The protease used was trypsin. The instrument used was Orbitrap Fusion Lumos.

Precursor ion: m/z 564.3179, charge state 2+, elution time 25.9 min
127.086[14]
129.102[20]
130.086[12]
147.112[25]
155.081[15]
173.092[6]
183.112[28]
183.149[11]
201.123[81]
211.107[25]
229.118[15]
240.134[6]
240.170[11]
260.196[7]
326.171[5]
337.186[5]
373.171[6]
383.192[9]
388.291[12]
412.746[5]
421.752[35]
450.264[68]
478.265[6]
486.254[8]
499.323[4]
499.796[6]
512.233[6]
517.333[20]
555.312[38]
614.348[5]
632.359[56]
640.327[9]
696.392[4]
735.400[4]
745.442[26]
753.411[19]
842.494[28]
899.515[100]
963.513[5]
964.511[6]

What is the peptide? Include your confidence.
EVGPIDEKIK [very strong]

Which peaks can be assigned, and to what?
GP-CO internal	127.086
y1-H2O	129.102
y1-NH3	130.086
y1	147.112
GP internal	155.081
a2	201.123
b2-H2O	211.107
b2	229.118
y2	260.196
PID internal	326.171
DEK internal	373.171
b4	383.192
y3	388.291
y7-H2O 2+	412.746
y7 2+	421.752
y8 2+	450.264
b5-H2O	478.265
IDEK internal	486.254
y4-H2O	499.323
y9 2+	499.796
y4	517.333
precursor-H2O 2+	555.312
y5-H2O	614.348
y5	632.359
PIDEKI internal	696.392
y6	745.442
y7	842.494
y8	899.515
b9-H2O	963.513
b9-H2O isotope	964.511